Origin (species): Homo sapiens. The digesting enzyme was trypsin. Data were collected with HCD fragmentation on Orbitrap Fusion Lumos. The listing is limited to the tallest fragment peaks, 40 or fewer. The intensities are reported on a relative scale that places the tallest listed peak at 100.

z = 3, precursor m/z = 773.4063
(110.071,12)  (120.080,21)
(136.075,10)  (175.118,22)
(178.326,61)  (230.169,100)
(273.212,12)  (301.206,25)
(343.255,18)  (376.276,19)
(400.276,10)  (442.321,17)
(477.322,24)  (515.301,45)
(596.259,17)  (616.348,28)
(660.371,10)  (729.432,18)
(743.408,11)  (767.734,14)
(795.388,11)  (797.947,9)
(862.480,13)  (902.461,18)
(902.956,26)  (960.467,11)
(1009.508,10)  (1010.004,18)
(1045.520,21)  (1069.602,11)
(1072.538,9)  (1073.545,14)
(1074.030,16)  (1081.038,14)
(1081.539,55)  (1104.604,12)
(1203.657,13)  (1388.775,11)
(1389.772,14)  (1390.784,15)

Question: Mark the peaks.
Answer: 120.080 is Imm-F; 175.118 is y1; 230.169 is tag ion; 273.212 is a1; 301.206 is b1; 400.276 is b2; 515.301 is b3; 596.259 is y4; 616.348 is b4; 729.432 is b5; 767.734 is precursor-NH3^3+; 795.388 is y10^2+; 902.461 is y12^2+; 902.956 is y12^2+ isotope; 1009.508 is y14^2+; 1010.004 is y14^2+ isotope; 1072.538 is b14^2+

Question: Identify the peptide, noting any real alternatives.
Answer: (tmt)-AVDTIC(cam)SFLK(tmt)ENC(cam)FR
Match confidence: high